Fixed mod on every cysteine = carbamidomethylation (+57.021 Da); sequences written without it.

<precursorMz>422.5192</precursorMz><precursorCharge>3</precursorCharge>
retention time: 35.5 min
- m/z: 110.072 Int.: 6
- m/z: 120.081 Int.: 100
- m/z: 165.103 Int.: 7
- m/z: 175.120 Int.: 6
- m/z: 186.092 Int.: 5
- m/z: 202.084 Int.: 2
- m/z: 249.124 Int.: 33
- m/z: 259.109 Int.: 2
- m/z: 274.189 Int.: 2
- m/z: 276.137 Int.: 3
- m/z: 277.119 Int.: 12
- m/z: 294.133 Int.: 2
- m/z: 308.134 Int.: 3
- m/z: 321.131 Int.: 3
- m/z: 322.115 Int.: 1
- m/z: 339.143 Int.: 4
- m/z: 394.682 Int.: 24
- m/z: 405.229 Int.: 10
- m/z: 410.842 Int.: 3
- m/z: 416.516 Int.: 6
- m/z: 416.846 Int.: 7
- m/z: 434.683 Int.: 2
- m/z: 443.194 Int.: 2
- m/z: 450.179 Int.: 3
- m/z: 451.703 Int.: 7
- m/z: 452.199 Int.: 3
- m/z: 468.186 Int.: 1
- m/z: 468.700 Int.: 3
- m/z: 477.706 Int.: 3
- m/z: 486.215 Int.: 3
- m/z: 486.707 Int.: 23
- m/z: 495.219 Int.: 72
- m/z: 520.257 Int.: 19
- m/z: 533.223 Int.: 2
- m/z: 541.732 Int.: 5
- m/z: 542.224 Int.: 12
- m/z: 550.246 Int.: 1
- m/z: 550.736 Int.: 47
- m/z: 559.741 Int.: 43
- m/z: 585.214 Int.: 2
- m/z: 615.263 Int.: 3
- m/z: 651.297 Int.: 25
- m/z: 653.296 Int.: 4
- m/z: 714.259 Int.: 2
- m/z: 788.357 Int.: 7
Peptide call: FQ(deam)SNHMDMVR - almost certain, 99%
Modified residues: deamidation on Q2
Error: +2.3 ppm
Intensity explained: 88%
Bonds covered: 9 of 9
Organism: Homo sapiens
Residues whose order the peaks leave open: none
Annotated peaks:
110.072 imm. H
120.081 imm. F
175.120 y1
202.084 int SN
249.124 a2
259.109 b2-H2O
274.189 y2
277.119 b2
308.134 b5 2+
321.131 int SNH-H2O
339.143 int SNH
394.682 y6 2+
405.229 y3
416.516 p-H2O 3+
416.846 p-NH3 3+
443.194 y7-NH3 2+
451.703 y7 2+
468.186 int Q(deam)SNH
486.215 y8-H2O 2+
486.707 y8-NH3 2+
495.219 y8 2+
520.257 y4
550.736 y9-H2O 2+
559.741 y9 2+
651.297 y5
788.357 y6

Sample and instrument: The origin of the sample is Homo sapiens. Enzyme used for proteolysis: trypsin. Method used for fragmentation: HCD.